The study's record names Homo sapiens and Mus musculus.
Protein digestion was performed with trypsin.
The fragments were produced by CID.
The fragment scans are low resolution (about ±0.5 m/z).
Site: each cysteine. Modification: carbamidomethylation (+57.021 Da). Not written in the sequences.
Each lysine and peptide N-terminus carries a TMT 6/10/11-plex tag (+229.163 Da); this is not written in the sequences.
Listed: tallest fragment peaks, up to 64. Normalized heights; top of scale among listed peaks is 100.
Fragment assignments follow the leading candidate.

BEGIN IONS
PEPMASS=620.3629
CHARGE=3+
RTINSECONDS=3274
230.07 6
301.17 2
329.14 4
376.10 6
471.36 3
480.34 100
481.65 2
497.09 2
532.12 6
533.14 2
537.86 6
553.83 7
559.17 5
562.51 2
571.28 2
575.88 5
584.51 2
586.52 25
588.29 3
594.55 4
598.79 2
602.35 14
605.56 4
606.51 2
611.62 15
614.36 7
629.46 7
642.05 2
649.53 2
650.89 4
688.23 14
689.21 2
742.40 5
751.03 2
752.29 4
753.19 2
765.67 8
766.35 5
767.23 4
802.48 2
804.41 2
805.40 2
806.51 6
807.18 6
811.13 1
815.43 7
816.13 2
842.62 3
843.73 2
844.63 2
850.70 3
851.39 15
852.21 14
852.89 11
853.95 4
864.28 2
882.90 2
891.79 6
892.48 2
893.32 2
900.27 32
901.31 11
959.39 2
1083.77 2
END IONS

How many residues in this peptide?
Length: 10 residues.

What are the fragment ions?
y4^2 = 480.34, b6 = 900.27, y6^2 = 586.52, y3 = 602.35, b4 = 688.23, b6 isotope = 901.31, y9^2 = 765.67, b7^2 = 629.46, y1 = 376.10, y5^2 = 537.86, b3 = 559.17, b9^2 = 742.40, b1 = 329.14, y7^2 = 650.89, b4 isotope = 689.21

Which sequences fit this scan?
VTEEPDKPEK (prob. 0.99)